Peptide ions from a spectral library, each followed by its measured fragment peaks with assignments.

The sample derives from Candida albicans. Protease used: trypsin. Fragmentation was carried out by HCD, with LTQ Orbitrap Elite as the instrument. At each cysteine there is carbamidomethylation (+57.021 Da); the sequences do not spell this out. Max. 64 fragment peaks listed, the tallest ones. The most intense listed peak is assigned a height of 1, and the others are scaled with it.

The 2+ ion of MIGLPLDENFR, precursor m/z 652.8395
101.072|0.05
104.054|0.23 (Imm-M)
110.072|0.05
120.082|0.27 (Imm-F)
129.103|0.11
130.087|0.05
136.077|0.13
143.119|0.08 (int(IG-CO))
147.114|0.10
157.134|0.04
171.114|0.05 (int(IG))
172.116|0.26
173.131|0.07
175.120|0.10 (y1)
183.114|0.04
183.150|0.09 (int(LP-CO))
185.129|0.04
189.088|0.05
199.182|0.09
201.124|0.07
207.114|0.25
211.146|0.05 (int(LP))
217.138|0.91 (a2)
221.130|0.17
227.177|0.05
228.136|0.06
235.109|0.09
244.167|0.17
245.133|0.37 (b2)
249.124|0.08
249.161|0.04
258.146|0.04
271.142|0.04
276.157|0.04
284.162|0.07
284.198|0.04 (int(IGL))
302.154|0.70 (b3)
304.126|0.06
323.174|0.04
326.173|0.06 (int(PLD))
355.200|0.05
377.206|0.04
387.244|0.10
392.194|0.06
436.232|0.07 (y3)
445.725|0.11 (y7++)
455.216|0.04 (int(PLDE))
481.242|0.04
529.303|0.07
535.276|0.08
565.276|0.19 (y4)
594.326|0.04
644.330|0.04 (p-NH3++)
648.363|0.06
680.301|0.10 (y5)
719.398|0.09
757.414|0.04
793.386|0.09 (y6)
832.477|0.06
870.500|0.04
873.423|0.05 (y7-NH3)
890.442|1.00 (y7)
929.499|0.05
1060.549|0.30 (y9)
Match probability: 0.99

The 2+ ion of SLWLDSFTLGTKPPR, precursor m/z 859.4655
101.072|0.14
102.056|0.04
110.072|0.14
120.082|0.43 (Imm-F)
129.103|0.23
130.066|0.05
130.087|0.05
132.081|0.05
136.076|0.18
147.114|0.12
159.093|1.00 (Imm-W)
165.103|0.08
173.130|0.22 (a2)
175.120|0.20 (y1)
183.150|0.04
186.088|0.05
187.087|0.04
197.129|0.05 (int(TL-H2O))
200.141|0.06
201.125|0.16 (b2)
207.114|0.09 (int(SF-CO))
215.141|0.05 (int(TL))
216.099|0.05
227.104|0.07
228.135|0.05
235.108|0.04 (int(SF))
249.161|0.07
258.146|0.05
263.141|0.23
272.177|0.13 (y2)
275.173|0.04
298.176|0.04
299.173|0.06
300.173|0.07 (int(LW))
352.200|0.04 (y3-NH3)
357.251|0.07
369.227|0.32 (y3)
387.205|0.23 (b3)
398.174|0.05
415.202|0.07 (int(WLD))
455.217|0.04
480.260|0.05
497.322|0.06 (y4)
531.313|0.04
565.258|0.04
598.365|0.05 (y5)
655.393|0.18 (y6)
666.376|0.06 (y12++)
719.355|0.04
759.411|0.10 (y13++)
760.404|0.05
768.474|0.11 (y7)
832.428|0.04
861.451|0.12
869.526|0.17 (y8)
942.550|0.07
1016.599|0.10 (y9)
1017.587|0.05
1100.628|0.10
1103.627|0.17 (y10)
1218.656|0.30 (y11)
1331.745|0.20 (y12)
1353.789|0.04
1517.775|0.04
Match probability: 0.90

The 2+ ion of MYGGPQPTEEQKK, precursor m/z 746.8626
101.072|0.16 (Imm-Q)
104.054|0.21 (Imm-M)
110.072|0.15
115.088|0.18
127.087|0.08
129.066|0.06
129.103|0.48 (y1-H2O)
130.087|0.14 (y1-NH3)
136.077|0.21 (Imm-Y)
147.113|0.20 (y1)
175.119|0.10
198.124|0.08 (int(PQ-CO))
212.103|0.06 (int(GGP))
218.150|0.06
222.096|0.20
226.120|0.40 (int(PQ))
229.131|0.13
240.135|0.10
267.118|0.75 (a2)
275.208|0.09 (y2)
278.114|0.10 (int(YGG))
283.140|0.10 (int(GPQ))
295.113|0.14 (b2)
340.163|0.06 (int(GGPQ))
352.132|0.09 (b3)
386.108|0.06
403.266|0.06 (y3)
457.193|0.06 (int(PTEE))
485.749|0.06 (y8-NH3++)
503.223|0.06
523.235|0.06
525.267|0.08
532.309|0.09 (y4)
542.786|0.08 (y9++)
571.301|0.06 (y10++)
585.253|0.12 (int(PTEEQ))
590.247|0.50
591.243|0.15
599.813|0.16 (y11++)
630.349|0.08
634.263|0.12 (b6)
641.839|0.09
672.762|0.12
673.265|0.15
677.817|0.06
681.258|0.14
681.779|0.28
684.799|0.06
686.317|0.18
710.285|0.07
713.349|0.14 (int(PTEEQK))
714.343|0.07
728.338|0.21
736.815|0.08
762.395|0.09 (y6)
841.444|0.06 (y7-H2O)
842.433|0.06 (y7-NH3)
859.457|1.00 (y7)
970.483|0.08 (y8-NH3)
1084.578|0.17 (y9)
1085.550|0.10
1142.581|0.06
1198.612|0.33 (y11)
1200.600|0.07
Match probability: 0.99